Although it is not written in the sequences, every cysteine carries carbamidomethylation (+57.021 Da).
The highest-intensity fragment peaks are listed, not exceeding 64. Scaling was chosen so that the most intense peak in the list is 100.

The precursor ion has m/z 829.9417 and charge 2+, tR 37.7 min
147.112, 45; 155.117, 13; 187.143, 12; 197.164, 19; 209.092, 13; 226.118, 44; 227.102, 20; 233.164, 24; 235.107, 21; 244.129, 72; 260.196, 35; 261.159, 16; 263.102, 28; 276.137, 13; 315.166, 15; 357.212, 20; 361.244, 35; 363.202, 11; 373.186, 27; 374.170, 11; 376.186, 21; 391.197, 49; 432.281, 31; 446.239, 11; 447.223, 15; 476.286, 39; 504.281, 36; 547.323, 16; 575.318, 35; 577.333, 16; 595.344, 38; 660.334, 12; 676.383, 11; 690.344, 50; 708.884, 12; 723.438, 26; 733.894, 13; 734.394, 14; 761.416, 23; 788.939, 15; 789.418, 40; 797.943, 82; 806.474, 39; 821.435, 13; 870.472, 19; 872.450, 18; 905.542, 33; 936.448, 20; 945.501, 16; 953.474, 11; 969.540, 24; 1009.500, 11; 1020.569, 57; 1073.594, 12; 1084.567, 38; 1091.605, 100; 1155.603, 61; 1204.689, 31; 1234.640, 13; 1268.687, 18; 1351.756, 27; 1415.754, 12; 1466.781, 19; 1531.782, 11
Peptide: KDFLADVM[Oxidation]KYATIK
Conf.: almost certain, 99%
Modifications: oxidation on M8
Elemental formula: C76H123N17O22S
Calculated monoisotopic mass: 1657.8749 Da
Error: -3.7 ppm
Source protein: Porin (Fjoh_1779, A5FJ03)
Species: Flavobacterium johnsoniae
Neutral mass: 1657.869 Da
Order taken from the database: K1-D2
Peak labels: 147.112: y1, 260.196: y2, 361.244: y3, 432.281: y4, 595.344: y5, 723.438: y6, 870.472: y7, 969.540: y8, 1084.567: y9, 1155.603: y10, 1268.687: y11, 1415.754: y12, 244.129: b2, 391.197: b3, 504.281: b4, 575.318: b5, 690.344: b6, 789.418: b7, 936.448: b8, 577.333: y5-H2O, 806.474: y7-CH4SO, 905.542: y8-CH4SO, 1020.569: y9-CH4SO, 1091.605: y10-CH4SO, 1204.689: y11-CH4SO, 1351.756: y12-CH4SO, 1466.781: y13-CH4SO, 226.118: b2-H2O, 227.102: b2-NH3, 373.186: b3-H2O, 374.170: b3-NH3, 872.450: b8-CH4SO, 1234.640: b11-CH4SO, 363.202: a3, 476.286: a4, 547.323: a5, 761.416: a7, 797.943: p-CH4SO++, 821.435: p-NH3++, 233.164: internal-FL-CO, 235.107: internal-YA, 261.159: internal-FL, 263.102: internal-DF, 276.137: internal-M[Oxidation]K, 376.186: internal-DFL, 447.223: internal-DFLA

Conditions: The origin of the sample is Flavobacterium johnsoniae UW101. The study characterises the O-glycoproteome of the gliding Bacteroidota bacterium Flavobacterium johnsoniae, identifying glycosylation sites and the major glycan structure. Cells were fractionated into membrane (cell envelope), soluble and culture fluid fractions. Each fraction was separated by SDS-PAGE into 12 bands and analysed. Sample details: strain: UW101; extract: SDS-PAGE gel bands, trypsin digest. Digestion was done with trypsin. The measurements were made on Orbitrap Fusion Lumos.